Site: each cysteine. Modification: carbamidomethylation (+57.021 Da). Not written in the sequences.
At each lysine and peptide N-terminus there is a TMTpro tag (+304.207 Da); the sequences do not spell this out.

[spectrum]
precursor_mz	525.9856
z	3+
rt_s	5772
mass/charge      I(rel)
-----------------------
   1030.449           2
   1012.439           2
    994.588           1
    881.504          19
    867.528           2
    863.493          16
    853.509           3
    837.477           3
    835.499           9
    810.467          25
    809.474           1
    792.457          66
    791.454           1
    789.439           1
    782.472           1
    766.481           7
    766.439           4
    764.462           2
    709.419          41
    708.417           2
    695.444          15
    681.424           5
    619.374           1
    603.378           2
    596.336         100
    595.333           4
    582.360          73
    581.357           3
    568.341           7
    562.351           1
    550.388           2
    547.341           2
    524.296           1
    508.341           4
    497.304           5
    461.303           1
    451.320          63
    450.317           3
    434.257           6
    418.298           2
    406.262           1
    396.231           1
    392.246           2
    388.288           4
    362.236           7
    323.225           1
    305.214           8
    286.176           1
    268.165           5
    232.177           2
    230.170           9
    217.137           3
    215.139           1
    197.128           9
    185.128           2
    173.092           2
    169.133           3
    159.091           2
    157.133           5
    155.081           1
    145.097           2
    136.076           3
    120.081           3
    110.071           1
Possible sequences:
- GYALTAIMK (confidence 90%)
- GYAITALMK (confidence 5%)
Modified residues: only the fixed ones | Error: -0.1 ppm | Measured neutral mass: 1574.935 Da | Residues whose order the peaks leave open: Y2-A3
Peak identities, assuming the first:
* 596.336 = b3
* 582.360 = y2
* 792.457 = b5-H2O
* 451.320 = y1
* 709.419 = b4
* 810.467 = b5
* 881.504 = b6
* 863.493 = b6-H2O
* 695.444 = y3
* 197.128 = internal-LT-H2O
* 305.214 = whole tag
* 362.236 = b1
* 766.481 = y4
* 568.341 = a3
* 497.304 = a2
* 268.165 = internal-ALT-H2O
* 157.133 = internal-AL-CO
* 681.424 = a4
* 136.076 = Imm-Y
* 853.509 = a6
* 867.528 = y5
* 173.092 = internal-TA
* 145.097 = internal-TA-CO
* 185.128 = internal-AL
* 782.472 = a5
* 286.176 = internal-ALT
* 155.081 = internal-TA-H2O
* 215.139 = internal-LT
* 994.588 = b7

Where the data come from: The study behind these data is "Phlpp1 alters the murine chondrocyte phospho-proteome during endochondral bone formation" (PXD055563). Sample origin: Mus musculus. Protease: trypsin. Run on Orbitrap Fusion Lumos.